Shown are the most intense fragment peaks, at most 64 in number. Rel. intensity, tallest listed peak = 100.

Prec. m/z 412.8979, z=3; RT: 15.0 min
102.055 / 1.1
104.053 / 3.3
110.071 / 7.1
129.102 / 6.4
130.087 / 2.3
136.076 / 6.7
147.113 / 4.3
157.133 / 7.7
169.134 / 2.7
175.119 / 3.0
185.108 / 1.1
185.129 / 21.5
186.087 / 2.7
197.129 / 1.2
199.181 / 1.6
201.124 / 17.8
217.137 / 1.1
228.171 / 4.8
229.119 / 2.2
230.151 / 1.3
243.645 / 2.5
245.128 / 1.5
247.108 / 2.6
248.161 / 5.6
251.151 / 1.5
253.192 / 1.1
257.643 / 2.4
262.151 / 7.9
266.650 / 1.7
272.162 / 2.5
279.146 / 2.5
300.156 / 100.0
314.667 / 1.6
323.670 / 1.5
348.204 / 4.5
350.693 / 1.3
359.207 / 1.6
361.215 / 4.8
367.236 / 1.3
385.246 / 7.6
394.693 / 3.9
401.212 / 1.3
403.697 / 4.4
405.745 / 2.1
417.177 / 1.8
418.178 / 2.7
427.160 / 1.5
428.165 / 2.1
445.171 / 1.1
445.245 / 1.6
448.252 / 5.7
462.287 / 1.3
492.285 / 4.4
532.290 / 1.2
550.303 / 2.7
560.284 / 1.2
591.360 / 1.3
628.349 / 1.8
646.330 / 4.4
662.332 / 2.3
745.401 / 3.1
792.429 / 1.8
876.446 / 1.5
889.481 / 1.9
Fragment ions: y(1) (147.113); y(2) (248.161); y(4) (492.285); y(5) (591.360); y(7) (792.429); y(8) (889.481); y(8)^2 (445.245); b(3) (348.204); b(5) (532.290); b(5)^2 (266.650); b(6) (646.330); b(6)^2 (323.670); b(7) (745.401); b(8) (876.446); y(1)-H2O (129.102); y(1)-NH3 (130.087); y(2)-H2O (230.151); b(5)-H2O^2 (257.643); b(6)-H2O^2 (314.667); imm M (104.053); imm H (110.071)
Best candidate: PIHPSNVMITK
Match confidence: near certain, 99%
Modifications: none; Elemental formula: C55H93N15O15S; Share of listed intensity explained: 20%; Backbone bonds with an ion: 8 of 10; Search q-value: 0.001; Organism: Methanococcus maripaludis; Precursor neutral mass: 1235.672 Da; Cleavage: one end was not made by the enzyme; Order taken from the database: P1-H3

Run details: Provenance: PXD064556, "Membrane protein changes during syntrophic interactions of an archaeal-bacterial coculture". Organisms in this study: Nitratidesulfovibrio vulgaris str. Hildenborough and Methanococcus maripaludis S2. Experimental condition: treatment: monoculture; material: whole cells; medium: CCMA medium, anaerobic, 37 °C; time: stationary phase. Peptides were generated by digestion with trypsin. The fragmentation method was HCD, and the measurements were made on Orbitrap Exploris 480.